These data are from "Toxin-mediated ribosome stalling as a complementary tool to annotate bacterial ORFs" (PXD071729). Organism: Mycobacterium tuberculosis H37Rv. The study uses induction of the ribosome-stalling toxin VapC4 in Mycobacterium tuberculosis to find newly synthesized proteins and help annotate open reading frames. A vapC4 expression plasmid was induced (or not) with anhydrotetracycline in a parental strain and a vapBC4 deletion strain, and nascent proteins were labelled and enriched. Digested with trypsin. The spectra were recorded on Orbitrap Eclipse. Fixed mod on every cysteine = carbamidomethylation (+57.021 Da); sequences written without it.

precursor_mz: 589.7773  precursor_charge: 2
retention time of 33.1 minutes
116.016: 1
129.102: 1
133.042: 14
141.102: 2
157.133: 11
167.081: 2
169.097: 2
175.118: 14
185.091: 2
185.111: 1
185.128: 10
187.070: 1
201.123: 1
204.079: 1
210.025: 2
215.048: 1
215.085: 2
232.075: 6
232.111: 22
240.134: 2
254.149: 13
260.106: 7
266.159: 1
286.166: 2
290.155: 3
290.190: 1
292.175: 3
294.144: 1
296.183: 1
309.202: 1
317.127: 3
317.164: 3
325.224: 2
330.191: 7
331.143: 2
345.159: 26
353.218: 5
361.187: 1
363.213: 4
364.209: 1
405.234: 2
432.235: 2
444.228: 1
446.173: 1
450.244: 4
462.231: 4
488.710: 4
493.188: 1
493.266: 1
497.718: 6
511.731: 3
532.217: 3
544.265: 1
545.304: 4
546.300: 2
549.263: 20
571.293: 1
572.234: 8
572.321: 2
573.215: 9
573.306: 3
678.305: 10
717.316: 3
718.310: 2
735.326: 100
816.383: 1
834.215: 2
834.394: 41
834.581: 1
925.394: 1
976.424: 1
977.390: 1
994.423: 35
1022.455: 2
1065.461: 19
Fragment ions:
175.118,y1 +R
361.187,y3 +AD
462.231,y4 +T
549.263,y5 +S
678.305,y6 +E
735.326,y7 +G
834.394,y8 +V
994.423,y9 +C
497.718,y9 2+
1065.461,y10 +A
185.128,b2 +IA
345.159,b3 +C
444.228,b4 +V
717.316,b7 +GES
331.143,y6-NH3 2+
816.383,y8-H2O
976.424,y9-H2O
977.390,y9-NH3
488.710,y9-H2O 2+
157.133,a2
317.164,a3
187.070,internal GE
204.079,internal AC-CO
232.075,internal AC
232.111,internal CV-CO
260.106,internal CV
317.127,internal CVG
446.173,internal CVGE
133.042,imm(C(cam))
Call: IACVGESTADR
How sure: almost certain
Alternative assignments: none
Chemical formula: C46H79N15O19S
Calculated monoisotopic mass: 1177.5397 Da
Mass error: +0.3 ppm
Explained intensity: 76%
Protein: Probable uroporphyrin-III C-methyltransferase HemD (Uroporphyrinogen III methylase) (Urogen III methylase) (SUMT) (Urogen III methylase) (UROM) (hemD, Q6MX34)
Location: 383-393
Protein's organism: Mycobacterium tuberculosis
Observed mass: 1177.540 Da
Residues whose order the peaks leave open: A9-D10